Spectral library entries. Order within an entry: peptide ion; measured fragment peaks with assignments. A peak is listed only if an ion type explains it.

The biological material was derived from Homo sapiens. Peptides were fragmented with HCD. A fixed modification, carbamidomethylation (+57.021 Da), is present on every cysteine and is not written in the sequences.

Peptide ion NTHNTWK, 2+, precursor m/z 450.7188
110.071=0.68 imm. H
129.102=1.00 y1-H2O
130.086=0.75 y1-NH3
147.112=0.77 y1
159.091=0.66 imm. W
188.102=0.46 a2
199.070=0.11 b2-NH3
216.097=0.24 b2
221.102=0.11 internal TH-H2O
239.113=0.17 internal TH
252.108=0.48 internal HN
288.133=0.09 internal TW
333.191=0.40 y2
335.144=0.20 b3-H2O
336.130=0.08 b3-NH3
343.173=0.80 y5²⁺
353.155=0.37 b3
384.692=0.11 y6-H2O²⁺
393.698=0.37 y6²⁺
434.241=0.28 y3
441.712=0.14 precursor-H2O²⁺
442.208=0.25 precursor-NH3²⁺
467.200=0.16 b4
530.269=0.12 y4-H2O
531.255=0.26 y4-NH3
539.234=0.09 internal HNTW
548.280=0.71 y4
551.222=0.16 b5-NH3
568.248=0.18 b5
667.328=0.16 y5-H2O
668.319=0.12 y5-NH3
685.338=0.68 y5
Reliability: high, 99%